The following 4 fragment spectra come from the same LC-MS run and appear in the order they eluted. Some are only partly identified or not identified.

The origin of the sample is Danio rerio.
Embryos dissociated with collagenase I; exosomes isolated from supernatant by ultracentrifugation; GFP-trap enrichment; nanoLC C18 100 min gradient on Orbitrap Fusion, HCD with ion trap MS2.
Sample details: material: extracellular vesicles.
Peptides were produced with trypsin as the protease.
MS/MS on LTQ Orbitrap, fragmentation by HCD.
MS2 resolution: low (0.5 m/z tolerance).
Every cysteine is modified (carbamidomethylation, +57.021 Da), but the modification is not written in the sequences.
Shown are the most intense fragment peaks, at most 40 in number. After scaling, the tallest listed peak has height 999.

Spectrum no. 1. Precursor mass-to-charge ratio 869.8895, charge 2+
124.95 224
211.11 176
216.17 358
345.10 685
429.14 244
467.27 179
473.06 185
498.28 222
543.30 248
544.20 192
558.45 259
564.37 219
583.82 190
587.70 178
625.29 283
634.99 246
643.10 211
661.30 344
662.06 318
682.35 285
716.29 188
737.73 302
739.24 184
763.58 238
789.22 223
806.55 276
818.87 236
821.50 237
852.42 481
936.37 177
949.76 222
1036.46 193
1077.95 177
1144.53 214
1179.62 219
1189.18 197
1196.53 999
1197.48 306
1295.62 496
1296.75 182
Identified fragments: 564.37 is y6 | 661.30 is y7 | 821.50 is y8 | 1036.46 is y10 | 1196.53 is y11 | 1295.62 is y12 | 216.17 is b2 | 345.10 is b3 | 543.30 is b5 | 1197.48 is y11 M+1 | 1296.75 is y12 M+1
First choice: TNEVVCTNCPTGTTGK
Match confidence: secure
Not ruled out: none found
Species: Danio rerio
Residues the ladder does not order: T1-N2, T7-N8, T11-K16

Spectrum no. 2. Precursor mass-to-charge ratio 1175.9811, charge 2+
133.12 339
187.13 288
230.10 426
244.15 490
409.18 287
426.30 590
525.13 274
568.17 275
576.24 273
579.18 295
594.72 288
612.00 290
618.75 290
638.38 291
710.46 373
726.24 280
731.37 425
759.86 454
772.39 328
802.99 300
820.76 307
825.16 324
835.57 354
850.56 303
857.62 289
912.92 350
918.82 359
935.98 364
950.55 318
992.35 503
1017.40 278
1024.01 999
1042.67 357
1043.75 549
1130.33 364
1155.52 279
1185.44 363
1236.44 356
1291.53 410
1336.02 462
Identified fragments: 133.12 is y1 | 576.24 is y6 | 992.35 is y10 | 1291.53 is y13 | 230.10 is b2 | 426.30 is b4-H2O | 726.24 is b6-NH3
First choice: DNLTLWTSENQGDEGDAGEGEN
Match confidence: uncertain
Not ruled out: none found

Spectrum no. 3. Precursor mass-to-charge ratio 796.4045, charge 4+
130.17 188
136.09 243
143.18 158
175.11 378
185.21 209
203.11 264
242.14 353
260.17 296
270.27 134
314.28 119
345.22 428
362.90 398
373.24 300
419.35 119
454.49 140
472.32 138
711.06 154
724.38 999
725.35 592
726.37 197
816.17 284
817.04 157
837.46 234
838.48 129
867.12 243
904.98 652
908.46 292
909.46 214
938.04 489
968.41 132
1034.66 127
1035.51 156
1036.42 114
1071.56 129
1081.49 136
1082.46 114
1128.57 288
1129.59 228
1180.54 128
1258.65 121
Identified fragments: 175.11 is y1 | 314.28 is y5++ | 724.38 is y6 | 362.90 is y6++ | 837.46 is y7 | 908.46 is y8 | 1071.56 is y9 | 1128.57 is y10 | 711.06 is y12++ | 1034.66 is y18++ | 867.12 is y24+++ | 203.11 is b2 | 260.17 is b3 | 373.24 is b4 | 472.32 is b5 | 242.14 is b3-H2O | 345.22 is a4 | 419.35 is y3 or y7++ | 136.09 is immonium Y | 725.35 is y6 M+1 | 838.48 is y7 M+1 | 909.46 is y8 M+1 | 1129.59 is y10 M+1
First choice: TTGIVLDSGDGVSHNVPIYEGYALPHAIMR
Match confidence: secure
Not ruled out: none found
Species: Danio rerio
Residues the ladder does not order: D7-V12, S13-I18, Y19-E20, H26-M29

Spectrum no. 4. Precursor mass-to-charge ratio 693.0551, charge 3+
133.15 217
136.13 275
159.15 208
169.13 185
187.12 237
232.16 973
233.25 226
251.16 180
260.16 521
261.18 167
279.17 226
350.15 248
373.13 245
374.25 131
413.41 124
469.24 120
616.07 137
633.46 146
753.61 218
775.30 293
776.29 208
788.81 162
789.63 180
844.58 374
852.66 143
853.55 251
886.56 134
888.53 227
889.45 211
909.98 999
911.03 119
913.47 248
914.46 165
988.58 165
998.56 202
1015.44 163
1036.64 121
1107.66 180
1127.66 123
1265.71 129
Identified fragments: 913.47 is y9 | 1127.66 is y11 | 753.61 is y15++ | 788.81 is y16++ | 909.98 is y18++ | 260.16 is b2 | 373.13 is b3 | 251.16 is b4++ | 852.66 is b16++ | 133.15 is a1 | 232.16 is a2 | 187.12 is y2-NH3 or b3++ | 914.46 is y9 M+1
First choice: CVLQAAAVHLTPVTLELGGK
Match confidence: probable
Not ruled out: none found
Species: Danio rerio
Residues the ladder does not order: C1-V2, A6-H9, L10-T11, P12-E16, L17-K20